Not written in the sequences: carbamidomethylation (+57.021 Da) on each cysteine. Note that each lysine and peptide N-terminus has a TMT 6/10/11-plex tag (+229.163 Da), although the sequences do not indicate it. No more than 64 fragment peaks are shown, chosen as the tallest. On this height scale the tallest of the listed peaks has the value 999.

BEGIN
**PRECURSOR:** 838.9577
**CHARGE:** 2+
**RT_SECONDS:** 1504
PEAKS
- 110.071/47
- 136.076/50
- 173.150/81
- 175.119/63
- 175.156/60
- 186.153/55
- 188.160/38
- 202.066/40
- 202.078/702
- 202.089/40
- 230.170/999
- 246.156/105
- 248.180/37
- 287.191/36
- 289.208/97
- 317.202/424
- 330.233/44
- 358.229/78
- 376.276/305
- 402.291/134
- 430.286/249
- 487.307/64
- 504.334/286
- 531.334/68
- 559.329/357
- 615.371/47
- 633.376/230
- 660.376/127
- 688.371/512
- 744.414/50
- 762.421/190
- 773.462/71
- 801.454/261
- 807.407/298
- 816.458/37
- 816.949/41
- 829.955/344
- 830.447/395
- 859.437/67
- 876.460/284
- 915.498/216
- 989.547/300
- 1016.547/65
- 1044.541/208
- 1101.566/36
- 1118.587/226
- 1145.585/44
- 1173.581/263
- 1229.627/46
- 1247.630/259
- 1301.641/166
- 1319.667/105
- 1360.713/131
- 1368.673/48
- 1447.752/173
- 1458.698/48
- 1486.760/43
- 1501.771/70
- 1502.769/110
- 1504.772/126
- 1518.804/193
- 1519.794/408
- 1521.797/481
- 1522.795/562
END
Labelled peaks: y1 376.276 | y2 504.334 | y3 633.376 | y4 762.421 | y5 876.460 | y6 989.547 | y7 1118.587 | y8 1247.630 | y9 1360.713 | b1 317.202 | b2 430.286 | b3 559.329 | b4 688.371 | b5 801.454 | b6 915.498 | b7 1044.541 | b8 1173.581 | b9 1301.641 | y2-NH3 487.307 | y3-H2O 615.371 | y4-H2O 744.414 | y5-NH3 859.437 | y7-NH3 1101.566 | y8-H2O 1229.627 | a1 289.208 | a2 402.291 | a3 531.334 | a4 660.376 | a5 773.462 | a7 1016.547 | a8 1145.585 | p-H2O^2 829.955 | p-NH3^2 830.447 | whole tag 230.170
Proposed peptide: SIEELNEEQK
Est. probability: 0.50
Close rivals: SLEELNEEQK, probability 0.50
The I/L forms fit the peaks equally well.

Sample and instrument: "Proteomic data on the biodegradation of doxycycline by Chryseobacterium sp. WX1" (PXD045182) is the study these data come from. The sample was prepared from Chryseobacterium sp. P567. Cells lysed in 8 M urea/1% SDS with sonication, BCA quantified, reduced, alkylated, digested; peptides TMT-labelled, pooled, fractionated by high-pH C18 UPLC; fractions analysed on Orbitrap Exploris 480. Sample conditions: strain: WX1; material: cells; time: 24 h; medium: doxycycline degradation medium. Digested with trypsin. MS instrument: Orbitrap Exploris 480 | fragmentation: HCD.